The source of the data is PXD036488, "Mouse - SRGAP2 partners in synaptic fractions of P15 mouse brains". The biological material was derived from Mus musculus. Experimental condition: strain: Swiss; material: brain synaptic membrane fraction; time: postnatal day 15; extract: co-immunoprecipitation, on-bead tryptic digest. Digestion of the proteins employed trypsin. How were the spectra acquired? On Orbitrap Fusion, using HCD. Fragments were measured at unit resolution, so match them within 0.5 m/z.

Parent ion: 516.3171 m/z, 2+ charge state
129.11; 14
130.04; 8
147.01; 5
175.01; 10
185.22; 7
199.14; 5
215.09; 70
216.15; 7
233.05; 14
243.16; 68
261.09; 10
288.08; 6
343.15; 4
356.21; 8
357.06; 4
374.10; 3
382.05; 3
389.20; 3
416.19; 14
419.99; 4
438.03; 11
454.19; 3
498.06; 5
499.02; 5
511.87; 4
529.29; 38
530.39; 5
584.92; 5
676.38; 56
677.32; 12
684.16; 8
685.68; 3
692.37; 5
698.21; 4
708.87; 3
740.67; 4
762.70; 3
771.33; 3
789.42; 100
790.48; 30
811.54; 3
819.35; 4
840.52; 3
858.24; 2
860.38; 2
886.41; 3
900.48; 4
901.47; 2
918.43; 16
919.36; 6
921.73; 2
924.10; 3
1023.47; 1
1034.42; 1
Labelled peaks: 175.01: y1+, 288.08: y2+, 416.19: y3+, 529.29: y4+, 676.38: y5+, 789.42: y6+, 918.43: y7+, 243.16: b2+, 356.21: b3+, 900.48: y7-H2O+, 840.52: b7-NH3+, 215.09: a2+, 530.39: y4+ iso1, 677.32: y5+ iso1, 790.48: y6+ iso1, 919.36: y7+ iso1
Interpretation: LELFLQLR - 0.99
Theoretical neutral mass: 1030.6175 Da; Precursor error: +2.1 ppm; Explained intensity: 71%; Bond coverage: 7 of 7; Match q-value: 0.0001; Source protein: Triple functional domain protein (Trio, Q0KL02); Species: Mus musculus; Order not shown by the fragments: none